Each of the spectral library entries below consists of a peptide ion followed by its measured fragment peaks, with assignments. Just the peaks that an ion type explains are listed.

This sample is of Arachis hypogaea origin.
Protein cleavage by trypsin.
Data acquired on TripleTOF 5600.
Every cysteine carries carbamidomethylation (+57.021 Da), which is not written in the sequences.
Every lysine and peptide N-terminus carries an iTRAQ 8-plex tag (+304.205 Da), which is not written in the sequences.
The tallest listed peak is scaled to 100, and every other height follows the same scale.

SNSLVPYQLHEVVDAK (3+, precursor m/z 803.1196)
805.459 | 100.0 [b5] / 110.074 | 50.7 [immonium H] /
451.310 | 24.2 [y1] / 678.401 | 24.2 [a4] /
736.461 | 24.1 [y4] / 706.405 | 23.0 [b4] /
777.475 | 18.6 [a5] / 593.324 | 18.2 [b3] /
506.286 | 17.3 [b2] / 964.550 | 17.3 [y6] /
522.351 | 16.1 [y2] / 835.516 | 15.2 [y5] /
1193.627 | 15.1 [b8] / 688.388 | 13.7 [b4-H2O] /
502.260 | 12.4 [internal-PYQL] / 1101.626 | 10.6 [y7] /
637.379 | 10.6 [y3] / 1306.706 | 10.5 [b9] /
392.252 | 9.8 [b1] / 380.194 | 9.4 [internal-LHE] /
1065.596 | 9.0 [b7] / 565.331 | 7.5 [a3] /
902.520 | 6.6 [b6] / 639.321 | 6.2 [internal-PYQLH]
ID confidence: 99%

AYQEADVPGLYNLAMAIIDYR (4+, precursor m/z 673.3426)
376.253 | 100.0 [b1] / 338.178 | 92.8 [y2] /
136.076 | 72.7 [immonium Y] / 539.303 | 52.5 [b2] /
982.489 | 49.6 [b6] / 175.118 | 46.2 [y1] /
796.412 | 45.7 [b4] / 1081.557 | 32.9 [b7] /
667.364 | 29.5 [b3] / 952.481 | 20.5 [y8] /
881.466 | 19.8 [y7] / 545.270 | 19.6 [internal-PGLYN] /
511.309 | 19.0 [a2] / 453.213 | 16.5 [y3] /
1065.594 | 13.9 [y9] / 1179.597 | 13.8 [y10] /
321.158 | 13.2 [y2-NH3] / 1342.685 | 9.8 [y11] /
1235.637 | 8.4 [b9]
ID confidence: 99%